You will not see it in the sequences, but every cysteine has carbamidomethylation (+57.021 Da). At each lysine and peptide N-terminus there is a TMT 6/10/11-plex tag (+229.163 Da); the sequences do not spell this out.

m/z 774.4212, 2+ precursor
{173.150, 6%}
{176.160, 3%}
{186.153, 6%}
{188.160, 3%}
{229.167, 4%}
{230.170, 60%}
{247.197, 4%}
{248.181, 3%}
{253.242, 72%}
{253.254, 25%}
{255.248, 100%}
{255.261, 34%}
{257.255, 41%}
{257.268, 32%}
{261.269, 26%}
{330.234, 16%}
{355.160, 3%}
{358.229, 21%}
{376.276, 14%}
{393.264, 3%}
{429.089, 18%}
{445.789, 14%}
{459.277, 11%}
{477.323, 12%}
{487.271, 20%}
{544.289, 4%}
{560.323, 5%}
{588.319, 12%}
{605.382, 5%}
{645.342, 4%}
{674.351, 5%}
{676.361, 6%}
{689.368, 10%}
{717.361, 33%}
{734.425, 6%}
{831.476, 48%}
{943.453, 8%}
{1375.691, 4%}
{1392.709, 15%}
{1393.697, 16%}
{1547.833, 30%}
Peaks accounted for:
230.170,tag ion
831.476,y5
717.361,b4
1547.833,prec
358.229,b1
487.271,b2
330.234,a1
376.276,y1
477.323,y2
588.319,b3
459.277,a2
689.368,a4
943.453,b6
734.425,y4
605.382,y3
560.323,a3
355.160,int. PEQ
Likeliest peptide: QETEPEQTK
Probability correct: 0.99
Could also be: nothing close
PTMs: only the fixed ones | Chemical formula: C60[13C]8H112N14[15N]2O24 | Monoisotopic mass: 1546.8244 Da | Mass error: +2.2 ppm | Intensity explained: 41% | Bond coverage: 8 of 8 | From protein: 2',3'-cyclic-nucleotide 3'-phosphodiesterase (A0A3Q2DYE9) | Species: Cyprinodon variegatus | Measured neutral mass: 1546.828 Da

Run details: Derived from Cyprinodon variegatus. Experimental condition: run type: fraction series; material: liver; sex: male; TMT mix: 5 ethinyl estradiol 100 ng/L pools and 5 solvent control (DMSO) pools; time: 7 days exposure. The protease used was trypsin. Instrument of acquisition: LTQ Orbitrap Elite.